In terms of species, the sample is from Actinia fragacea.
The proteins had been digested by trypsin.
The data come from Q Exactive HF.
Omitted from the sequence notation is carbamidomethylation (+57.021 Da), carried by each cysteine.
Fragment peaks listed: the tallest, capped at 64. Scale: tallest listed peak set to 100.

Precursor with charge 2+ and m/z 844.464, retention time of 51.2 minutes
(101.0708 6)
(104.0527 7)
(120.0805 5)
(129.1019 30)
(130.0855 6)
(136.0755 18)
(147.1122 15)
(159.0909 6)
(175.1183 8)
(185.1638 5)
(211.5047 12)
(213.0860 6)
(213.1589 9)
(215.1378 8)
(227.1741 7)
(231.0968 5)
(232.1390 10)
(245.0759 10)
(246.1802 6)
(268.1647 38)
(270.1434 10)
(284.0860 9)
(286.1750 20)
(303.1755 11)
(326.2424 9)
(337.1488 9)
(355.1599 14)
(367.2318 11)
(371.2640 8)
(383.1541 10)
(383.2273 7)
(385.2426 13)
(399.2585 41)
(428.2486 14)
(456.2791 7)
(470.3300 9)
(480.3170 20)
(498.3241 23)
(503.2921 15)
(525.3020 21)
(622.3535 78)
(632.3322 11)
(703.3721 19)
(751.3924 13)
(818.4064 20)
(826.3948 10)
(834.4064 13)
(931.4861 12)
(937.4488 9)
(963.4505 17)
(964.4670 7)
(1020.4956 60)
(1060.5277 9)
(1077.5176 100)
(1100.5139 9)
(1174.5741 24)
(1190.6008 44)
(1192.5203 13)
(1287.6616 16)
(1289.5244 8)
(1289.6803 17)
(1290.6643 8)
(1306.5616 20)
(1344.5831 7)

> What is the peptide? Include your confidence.
ATIIVLGPGDEPPPPSK - near certain

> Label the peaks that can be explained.
mz,ion
129.10,y(1)-H2O
130.09,y(1)-NH3
147.11,y(1)
185.16,int. IV-CO
213.16,int. IV
215.14,int. TI
227.17,int. II
245.08,int. DE
268.16,b(3)-H2O
286.18,b(3)
326.24,int. IIV
367.23,int. VLGP
371.26,a(4)
399.26,b(4)
428.25,y(4)
470.33,a(5)
480.32,b(5)-H2O
498.32,b(5)
525.30,y(5)
622.35,y(6)
751.39,y(7)
1020.50,y(10)
1077.52,y(11)
1190.60,y(12)
1289.68,y(13)

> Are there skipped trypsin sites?
No site was missed.

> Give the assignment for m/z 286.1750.
The ion b(3) accounts for m/z 286.1750: the first 3 residues (ATI), charge 1+.

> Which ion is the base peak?
Peak m/z 1077.5176 -> y(11): the last 11 residues (GPGDEPPPPSK), charge 1+.

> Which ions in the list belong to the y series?
y1, y4, y5, y6, y7, y10, y11, y12 and y13.